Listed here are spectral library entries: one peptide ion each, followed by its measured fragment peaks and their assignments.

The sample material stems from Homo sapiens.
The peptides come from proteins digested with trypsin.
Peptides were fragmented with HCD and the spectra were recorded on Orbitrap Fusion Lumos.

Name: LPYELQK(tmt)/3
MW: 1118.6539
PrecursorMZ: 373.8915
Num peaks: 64
110.071 5
120.081 8
136.076 35 imm. Y
157.126 4
158.093 3
172.115 3
175.119 17
175.156 2
178.321 4
183.077 2
183.149 53 a2
197.128 7
200.103 3
211.144 35 b2
215.139 7 int EL-CO
217.136 2
230.170 48 cleaved tag
233.128 37 int PY-CO
243.135 3 int EL
243.665 5
244.158 5 y2-NH3(2+)
248.181 3
251.212 2
259.197 5
261.124 29 int PY
265.119 3 int YE-CO
287.192 28
288.009 2
288.203 16
293.114 7 int YE
300.708 2
313.245 3
317.204 2
328.202 2
331.255 4
344.215 2
346.179 6
346.229 69
356.199 13 b3-H2O
357.196 2
359.251 3 y1-NH3
362.172 3
376.276 100 y1
386.261 2
390.167 36 int PYE
406.199 3 int YEL
457.245 3
459.246 2
475.255 8 a4
485.240 3 b4-H2O
486.312 3
487.308 58 y2-NH3
489.359 3
490.363 6
503.250 28 b4
504.334 13 y2
505.323 7
588.339 3 a5
601.391 2
616.333 2 b5
631.339 3
632.344 3
633.353 4
634.361 4
Est. probability: 90%

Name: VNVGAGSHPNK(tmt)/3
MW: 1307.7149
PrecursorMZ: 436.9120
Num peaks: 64
110.071 17 imm. H
122.071 2
141.102 2
150.066 2
164.118 2
169.097 12
178.334 1
179.093 2
186.124 11 a2
197.092 10 b2-NH3
207.088 1 int SH-H2O
214.119 24 b2
221.104 2
225.098 4 int SH
230.170 10 cleaved tag
235.119 2 int HP
246.099 2
254.119 1
264.110 2 int GSH-H2O
268.166 3
271.140 1 int NVG
280.166 3
282.120 3 int GSH
285.677 1 y3-NH3(2+)
294.190 7 y3(2+)
307.152 2
325.161 3
335.147 1
347.147 1
353.158 2 int AGSH
353.714 6
362.720 8 y4(2+)
364.173 4
376.277 15 y1
382.184 11
392.169 6
406.235 1 y5(2+)
410.179 10
430.246 3
433.254 2
434.746 5 y6(2+)
463.242 2
470.265 6 y7(2+)
473.293 3 y2-NH3
481.254 5
489.770 2 y8-H2O(2+)
490.319 14 y2
491.236 2
498.776 20 y8(2+)
509.248 4
539.305 1 y9-H2O(2+)
548.309 8 y9(2+)
553.303 2
569.360 2 y3-H2O
570.346 3 y3-NH3
586.370 3
587.372 100 y3
596.819 3 y10-NH3(2+)
605.329 2 y10(2+)
706.420 1 y4-H2O
724.430 2 y4
839.416 2
868.481 2 y6
996.539 2 y8
Est. probability: 99%